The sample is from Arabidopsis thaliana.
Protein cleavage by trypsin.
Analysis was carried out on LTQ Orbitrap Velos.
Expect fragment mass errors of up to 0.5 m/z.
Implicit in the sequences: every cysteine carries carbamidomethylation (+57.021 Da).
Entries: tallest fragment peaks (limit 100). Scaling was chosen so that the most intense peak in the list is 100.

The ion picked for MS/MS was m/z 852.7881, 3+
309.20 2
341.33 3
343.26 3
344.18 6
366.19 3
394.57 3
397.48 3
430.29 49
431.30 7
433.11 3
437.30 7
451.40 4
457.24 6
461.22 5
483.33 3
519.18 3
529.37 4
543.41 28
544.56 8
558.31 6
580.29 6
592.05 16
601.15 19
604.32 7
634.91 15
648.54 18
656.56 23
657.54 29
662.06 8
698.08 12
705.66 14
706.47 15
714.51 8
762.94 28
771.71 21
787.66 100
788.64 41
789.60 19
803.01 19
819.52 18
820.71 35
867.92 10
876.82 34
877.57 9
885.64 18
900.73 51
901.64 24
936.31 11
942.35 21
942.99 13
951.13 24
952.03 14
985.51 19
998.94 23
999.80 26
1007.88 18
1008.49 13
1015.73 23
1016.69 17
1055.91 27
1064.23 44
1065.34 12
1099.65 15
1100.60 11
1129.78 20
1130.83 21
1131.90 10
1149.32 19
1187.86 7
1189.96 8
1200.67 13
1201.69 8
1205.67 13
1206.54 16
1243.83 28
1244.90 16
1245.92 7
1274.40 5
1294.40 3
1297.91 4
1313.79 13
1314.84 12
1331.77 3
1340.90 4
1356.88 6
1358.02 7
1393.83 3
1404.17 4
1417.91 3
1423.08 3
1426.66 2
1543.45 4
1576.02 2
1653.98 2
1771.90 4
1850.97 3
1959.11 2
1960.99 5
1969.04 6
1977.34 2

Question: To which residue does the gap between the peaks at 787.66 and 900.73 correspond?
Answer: The gap amounts to 113.07; the matching residue is leucine or isoleucine (L/I) at residue mass 113.08.

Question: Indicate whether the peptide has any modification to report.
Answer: Yes, it is modified: acetylation on K20.

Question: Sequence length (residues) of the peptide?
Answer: Residues: 22.

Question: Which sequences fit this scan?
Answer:
- SIVHPSYNSNTLNNDIMLIK(ac)LK, probability 90%

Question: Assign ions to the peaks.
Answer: 430.29 (y3) | 543.41 (y4) | 656.56 (y5) | 787.66 (y6) | 394.57 (y6++) | 900.73 (y7) | 1015.73 (y8) | 1129.78 (y9) | 1243.83 (y10) | 1356.88 (y11) | 437.30 (b4) | 985.51 (b9) | 1099.65 (b10) | 1200.67 (b11) | 601.15 (b11++) | 1313.79 (b12) | 657.54 (b12++) | 714.51 (b13++) | 771.71 (b14++) | 885.64 (b16++) | 951.13 (b17++) | 1007.88 (b18++) | 1064.23 (b19++) | 1149.32 (b20++) | 1205.67 (b21++) | 648.54 (b12-H2O++) | 705.66 (b13-H2O++) | 876.82 (b16-H2O++) | 592.05 (b11-H2O++ or y15+++) | 431.30 (y3 M+1) | 544.56 (y4 M+1) | 788.64 (y6 M+1) | 901.64 (y7 M+1) | 1016.69 (y8 M+1) | 1100.60 (b10 M+1) | 1201.69 (b11 M+1) | 1244.90 (y10 M+1) | 1314.84 (b12 M+1)

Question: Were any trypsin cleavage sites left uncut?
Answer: Missed cleavages: none.